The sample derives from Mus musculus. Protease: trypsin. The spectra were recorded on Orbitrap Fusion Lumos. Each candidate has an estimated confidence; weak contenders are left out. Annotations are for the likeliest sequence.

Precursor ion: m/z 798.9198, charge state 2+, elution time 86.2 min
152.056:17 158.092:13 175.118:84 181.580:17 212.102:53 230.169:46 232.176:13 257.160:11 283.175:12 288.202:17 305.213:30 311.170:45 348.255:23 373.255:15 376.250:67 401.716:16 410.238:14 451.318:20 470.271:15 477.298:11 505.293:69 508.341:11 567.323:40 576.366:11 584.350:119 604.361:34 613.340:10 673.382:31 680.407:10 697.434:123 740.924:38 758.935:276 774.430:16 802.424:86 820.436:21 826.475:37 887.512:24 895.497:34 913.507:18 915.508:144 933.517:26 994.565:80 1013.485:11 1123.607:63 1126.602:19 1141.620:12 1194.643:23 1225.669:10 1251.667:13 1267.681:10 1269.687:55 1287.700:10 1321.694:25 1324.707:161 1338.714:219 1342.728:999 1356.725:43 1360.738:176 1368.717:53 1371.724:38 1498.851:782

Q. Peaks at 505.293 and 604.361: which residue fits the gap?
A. The spacing of 99.068 matches valine (V), whose residue mass is 99.068.

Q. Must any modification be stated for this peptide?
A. Yes, namely a TMTpro tag on the N-terminus and phosphorylation on S4.

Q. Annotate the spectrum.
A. 175.118 y1, 373.255 y3, 584.350 y5, 697.434 y6, 826.475 y7, 376.250 b1, 505.293 b2, 604.361 b3, 1013.485 b6, 158.092 y1-17, 257.160 y2-17, 470.271 y4-17, 567.323 y5-17, 680.407 y6-17, 895.497 y8-98, 994.565 y9-98, 1123.607 y10-98, 673.382 b4-98, 802.424 b5-98, 915.508 b6-98, 1126.602 b8-98, 1225.669 b9-98, 348.255 a1, 477.298 a2, 576.366 a3, 311.170 internal-PNV, 410.238 internal-PNVV, 305.213 tag ion

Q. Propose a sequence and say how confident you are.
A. {"[+304.2071]-AEVS[+79.9663]ELPNVVR": "high"}

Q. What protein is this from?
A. Glycine--tRNA ligase (Gars1, Q9CZD3), residues 687 to 697.

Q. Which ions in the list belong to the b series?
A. b1, b2, b3 and b6.

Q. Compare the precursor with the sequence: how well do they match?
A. m/z calculated: 798.9195. Resulting error: +0.4 ppm.

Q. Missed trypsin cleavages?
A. There are none.